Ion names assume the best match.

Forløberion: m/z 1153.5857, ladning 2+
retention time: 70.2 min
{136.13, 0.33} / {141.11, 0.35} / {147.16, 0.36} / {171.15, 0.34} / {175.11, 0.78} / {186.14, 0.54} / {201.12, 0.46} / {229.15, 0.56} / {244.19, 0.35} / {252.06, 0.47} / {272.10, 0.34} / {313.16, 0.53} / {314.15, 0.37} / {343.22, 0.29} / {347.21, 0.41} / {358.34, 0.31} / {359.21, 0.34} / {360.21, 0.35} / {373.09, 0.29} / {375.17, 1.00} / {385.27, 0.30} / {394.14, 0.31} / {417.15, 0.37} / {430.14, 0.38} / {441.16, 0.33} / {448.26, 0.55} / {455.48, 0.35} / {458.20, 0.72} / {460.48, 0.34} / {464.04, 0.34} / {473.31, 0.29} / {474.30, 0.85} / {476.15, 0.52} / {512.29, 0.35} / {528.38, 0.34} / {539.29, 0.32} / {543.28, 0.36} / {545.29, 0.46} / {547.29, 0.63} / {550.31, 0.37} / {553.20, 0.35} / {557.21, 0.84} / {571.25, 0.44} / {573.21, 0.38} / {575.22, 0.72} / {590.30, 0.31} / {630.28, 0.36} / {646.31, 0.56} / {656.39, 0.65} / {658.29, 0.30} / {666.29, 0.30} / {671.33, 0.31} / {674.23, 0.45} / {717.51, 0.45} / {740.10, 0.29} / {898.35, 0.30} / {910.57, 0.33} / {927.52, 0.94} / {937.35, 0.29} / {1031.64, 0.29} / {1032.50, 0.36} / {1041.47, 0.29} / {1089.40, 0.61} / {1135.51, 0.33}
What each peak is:
147.16,y1
360.21,y3
545.29,y4
646.31,y5
717.51,y6
1031.64,y8
666.29,y12^2
313.16,b4
476.15,b5
575.22,b6
674.23,b7
343.22,y3-NH3
458.20,b5-H2O
557.21,b6-H2O
171.15,a2
136.13,imm Y
Best candidate: TPGGYVVWDTGAAWQATK(+57.02)NVK (medium)
Measured neutral mass: 2305.157 Da

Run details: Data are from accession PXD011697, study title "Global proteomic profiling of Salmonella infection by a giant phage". Taxonomy: Salmonella phage SPN3US. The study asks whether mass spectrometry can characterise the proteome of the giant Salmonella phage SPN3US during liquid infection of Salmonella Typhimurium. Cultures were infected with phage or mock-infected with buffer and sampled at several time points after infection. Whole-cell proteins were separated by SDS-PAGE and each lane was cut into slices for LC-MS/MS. Recorded for this sample: material: cells; medium: M9CA medium with glucose. The protease here was trypsin. Acquired on Orbitrap Fusion Lumos. Low-resolution MS/MS; allow 0.5 m/z on fragment masses.